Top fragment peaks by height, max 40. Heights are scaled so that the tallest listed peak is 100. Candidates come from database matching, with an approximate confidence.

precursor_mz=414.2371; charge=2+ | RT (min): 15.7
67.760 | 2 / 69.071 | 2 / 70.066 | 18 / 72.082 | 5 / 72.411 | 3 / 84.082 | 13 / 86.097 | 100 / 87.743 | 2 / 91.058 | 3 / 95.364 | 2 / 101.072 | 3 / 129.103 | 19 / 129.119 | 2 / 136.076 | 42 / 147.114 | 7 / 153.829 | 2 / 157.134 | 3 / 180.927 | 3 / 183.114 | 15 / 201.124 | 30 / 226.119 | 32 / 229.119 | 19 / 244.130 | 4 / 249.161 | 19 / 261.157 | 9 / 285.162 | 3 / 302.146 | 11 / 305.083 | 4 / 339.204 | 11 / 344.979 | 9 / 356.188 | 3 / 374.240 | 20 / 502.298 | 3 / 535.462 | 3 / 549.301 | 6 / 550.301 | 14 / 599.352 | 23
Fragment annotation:
  147.114 y1 +K
  261.157 y2 +N
  374.240 y3 +L
  502.298 y4 +Q
  599.352 y5 +P
  229.119 b2 +ID
  129.103 y1-18
  244.130 y2-17
  549.301 b5-18
  201.124 a2
  226.119 internal PQ
  339.204 internal PQL
  70.066 imm. P
  84.082 imm. K-17
  86.097 imm. L/I
  101.072 imm. Q
Rank 1: IDPQLNK (99%)
Mods: none
Precursor mass error: +5.8 ppm
Bond coverage: 5 of 6
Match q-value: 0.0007
Protein match: 60S ribosomal protein L31 (SMACR_01613, A0A8S9A328)
Protein's organism: Sordaria macrospora
Neutral mass: 826.460 Da

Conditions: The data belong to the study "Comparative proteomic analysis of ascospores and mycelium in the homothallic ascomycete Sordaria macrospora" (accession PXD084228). The sample originates from Sordaria macrospora. Experimental condition: genotype: wild type; medium: SWG medium. Protease for the digest: trypsin. The peptide ions were fragmented by HCD; the mass spectrometer was Q Exactive HF.